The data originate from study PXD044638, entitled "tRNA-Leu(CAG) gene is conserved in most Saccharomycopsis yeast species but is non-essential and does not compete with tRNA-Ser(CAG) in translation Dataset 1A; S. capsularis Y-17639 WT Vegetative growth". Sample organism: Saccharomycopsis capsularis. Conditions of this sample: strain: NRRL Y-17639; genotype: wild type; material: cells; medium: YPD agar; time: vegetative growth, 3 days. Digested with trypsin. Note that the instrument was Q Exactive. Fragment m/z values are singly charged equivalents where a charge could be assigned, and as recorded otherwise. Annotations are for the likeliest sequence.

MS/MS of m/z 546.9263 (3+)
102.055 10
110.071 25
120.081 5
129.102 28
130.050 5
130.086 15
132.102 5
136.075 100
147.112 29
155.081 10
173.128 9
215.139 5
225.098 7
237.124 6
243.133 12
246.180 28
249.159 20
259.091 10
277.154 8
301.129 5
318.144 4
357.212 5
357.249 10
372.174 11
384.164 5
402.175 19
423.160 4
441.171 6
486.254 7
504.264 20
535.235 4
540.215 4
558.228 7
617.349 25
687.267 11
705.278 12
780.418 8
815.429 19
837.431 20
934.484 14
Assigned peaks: y1 147.11; y2 246.18; y4 504.26; y5 617.35; y6 780.42; y7 837.43; y8 934.48; b3 402.18; b6 705.28; y1-18 129.10; y1-17 130.09; y3-18 357.21; y4-18 486.25; b3-18 384.16; b5-18 558.23; b6-18 687.27; a2 237.12; internal PG 155.08; internal IE-28 215.14; internal HS 225.10; internal IE 243.13; internal YI-28 249.16; internal EE 259.09; internal YI 277.15; internal YH 301.13; internal PGY 318.14; internal IEE 372.17; internal HSSE 441.17; internal YIEE 535.24; immonium E 102.06; immonium H 110.07; immonium Y 136.08
Best candidate: TYHSSEPGYIEEVK
Estimated confidence: very high, 99%
Close rivals: none close
Calculated monoisotopic mass: 1637.7573 Da | Error: -0.1 ppm | Bonds covered: 8 of 13 | From protein: DNA-directed RNA polymerase (DASC09_022120, A0AAV5QJB3) | Location: 850-863 | Observed mass: 1637.757 Da